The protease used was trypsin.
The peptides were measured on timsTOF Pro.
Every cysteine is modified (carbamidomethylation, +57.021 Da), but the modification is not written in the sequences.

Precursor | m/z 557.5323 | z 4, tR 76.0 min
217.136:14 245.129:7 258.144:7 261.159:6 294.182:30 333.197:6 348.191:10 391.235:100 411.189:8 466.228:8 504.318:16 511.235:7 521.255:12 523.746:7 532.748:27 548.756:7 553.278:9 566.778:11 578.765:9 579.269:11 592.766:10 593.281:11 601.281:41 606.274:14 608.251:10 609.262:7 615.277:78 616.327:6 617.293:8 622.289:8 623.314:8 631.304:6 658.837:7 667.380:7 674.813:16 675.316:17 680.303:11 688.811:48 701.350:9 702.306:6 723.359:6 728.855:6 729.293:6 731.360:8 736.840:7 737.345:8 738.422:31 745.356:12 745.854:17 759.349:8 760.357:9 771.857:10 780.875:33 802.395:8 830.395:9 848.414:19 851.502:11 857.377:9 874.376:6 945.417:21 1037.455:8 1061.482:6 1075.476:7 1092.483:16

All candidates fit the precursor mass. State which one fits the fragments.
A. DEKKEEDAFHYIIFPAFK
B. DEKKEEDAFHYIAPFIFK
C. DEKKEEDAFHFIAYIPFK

Answer: C

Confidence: very strong
What each peak is: internal-PF-CO at 217.14, internal-PF at 245.13, internal-EK at 258.14, internal-FI at 261.16, y2 at 294.18, internal-IAY at 348.19, y3 at 391.24, y4 at 504.32, precursor-NH3++++ at 553.28, b10-H2O++ at 606.27, b10++ at 615.28, y5 at 667.38, b11-NH3++ at 680.30, b11++ at 688.81, a6 at 731.36, b12-NH3++ at 736.84, b12-NH3++ isotope at 737.35, y6 at 738.42, b12++ at 745.36, b12++ isotope at 745.85, b6 at 759.35, b13-H2O++ at 771.86, b13++ at 780.88, y7 at 851.50, b7 at 874.38, b8 at 945.42, b9-NH3 at 1075.48, b9 at 1092.48